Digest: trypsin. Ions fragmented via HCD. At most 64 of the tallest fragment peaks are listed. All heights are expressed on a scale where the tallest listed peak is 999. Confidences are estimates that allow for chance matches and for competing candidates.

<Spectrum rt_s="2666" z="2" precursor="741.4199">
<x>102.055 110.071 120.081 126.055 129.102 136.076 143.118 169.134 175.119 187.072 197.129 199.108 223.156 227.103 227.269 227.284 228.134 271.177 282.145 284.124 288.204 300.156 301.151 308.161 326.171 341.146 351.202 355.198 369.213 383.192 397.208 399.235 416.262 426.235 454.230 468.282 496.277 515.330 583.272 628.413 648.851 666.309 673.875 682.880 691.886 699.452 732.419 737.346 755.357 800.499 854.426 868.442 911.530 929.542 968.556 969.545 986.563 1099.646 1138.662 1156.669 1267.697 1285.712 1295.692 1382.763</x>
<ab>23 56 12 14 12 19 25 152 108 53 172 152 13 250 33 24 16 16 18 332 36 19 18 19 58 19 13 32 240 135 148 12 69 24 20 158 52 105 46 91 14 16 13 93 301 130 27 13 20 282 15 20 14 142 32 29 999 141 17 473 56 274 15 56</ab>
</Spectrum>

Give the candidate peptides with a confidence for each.
1. VPEGIGETAIVQIR (confidence 99%)

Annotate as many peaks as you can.
102.055 (immonium E); 169.134 (a2); 175.119 (y1); 187.072 (int(EG)); 197.129 (b2); 199.108 (int(PE-28)); 227.103 (int(PE)); 228.134 (int(VQ)); 271.177 (y2-17); 282.145 (int(EGI-18)); 284.124 (int(PEG)); 288.204 (y2); 300.156 (int(EGI)); 308.161 (b3-18); 326.171 (b3); 355.198 (a4); 383.192 (b4); 397.208 (int(PEGI)); 399.235 (y3-17); 416.262 (y3); 454.230 (int(PEGIG)); 468.282 (a5); 496.277 (b5); 515.330 (y4); 583.272 (int(PEGIGE)); 628.413 (y5); 682.880 (y13-18(2+)); 691.886 (y13(2+)); 699.452 (y6); 732.419 (parent-18(2+)); 800.499 (y7); 854.426 (b9); 911.530 (y8-18); 929.542 (y8); 968.556 (y9-18); 969.545 (y9-17); 986.563 (y9); 1099.646 (y10); 1138.662 (y11-18); 1156.669 (y11); 1267.697 (y12-18); 1285.712 (y12); 1382.763 (y13)

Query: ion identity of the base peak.
The peak at m/z 986.563 comes from y9, that is, the last 9 residues (GETAIVQIR), charge 1+.

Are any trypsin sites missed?
None were missed.

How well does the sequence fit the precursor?
The calculated m/z is 741.4197, so the error is +0.2 ppm.

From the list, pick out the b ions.
b2, b3, b4, b5 and b9.